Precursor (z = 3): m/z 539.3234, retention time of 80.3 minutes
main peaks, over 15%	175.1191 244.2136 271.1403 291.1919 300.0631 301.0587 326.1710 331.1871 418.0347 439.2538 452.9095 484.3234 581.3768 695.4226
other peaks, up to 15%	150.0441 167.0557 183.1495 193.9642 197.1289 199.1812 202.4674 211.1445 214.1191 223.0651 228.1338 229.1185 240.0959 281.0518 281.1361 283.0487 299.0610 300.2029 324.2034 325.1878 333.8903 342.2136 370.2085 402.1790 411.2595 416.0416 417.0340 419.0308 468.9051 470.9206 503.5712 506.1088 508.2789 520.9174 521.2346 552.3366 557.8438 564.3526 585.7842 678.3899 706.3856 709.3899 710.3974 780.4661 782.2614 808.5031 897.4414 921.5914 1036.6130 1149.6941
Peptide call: VNGVPLDLINPPVLR [99%]
Modifications: none
Elemental formula: C74H126N20O20
Error: +1.6 ppm
Bonds covered: 11 of 14
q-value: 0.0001
Observed mass: 1614.948 Da
Peaks accounted for: 581.3768 is y5+ | 695.4226 is y6+ | 326.1710 is internal PLD | 271.1403 is b3+ | 439.2538 is internal PLDL | 484.3234 is y4+ | 291.1919 is y5++ | 175.1191 is y1+ | 183.1495 is internal PL-CO | 1036.6130 is y9+ | 214.1191 is b2+ | 564.3526 is y5-NH3+ | 342.2136 is a4+ | 197.1289 is internal VP | 808.5031 is y7+ | 370.2085 is b4+ | 228.1338 is internal IN | 552.3366 is internal PLDLI | 921.5914 is y8+ | 325.1878 is internal INP | 211.1445 is internal PL | 1149.6941 is y10+ | 678.3899 is y6-NH3+ | 229.1185 is internal LD

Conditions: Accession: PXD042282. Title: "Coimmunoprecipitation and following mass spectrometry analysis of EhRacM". Source organism: Entamoeba histolytica HM-1:IMSS. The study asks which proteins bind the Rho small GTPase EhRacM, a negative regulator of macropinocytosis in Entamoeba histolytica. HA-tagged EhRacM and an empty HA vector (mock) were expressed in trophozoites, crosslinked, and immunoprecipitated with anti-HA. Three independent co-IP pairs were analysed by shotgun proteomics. Recorded for this sample: strain: HM-1:IMSS; material: trophozoites; genotype: HA-EhRacM overexpression; treatment: DSP crosslinking; medium: BIS medium; extract: anti-HA co-immunoprecipitation eluate. The proteins underwent trypsin digestion. Data acquired on Orbitrap Fusion Lumos.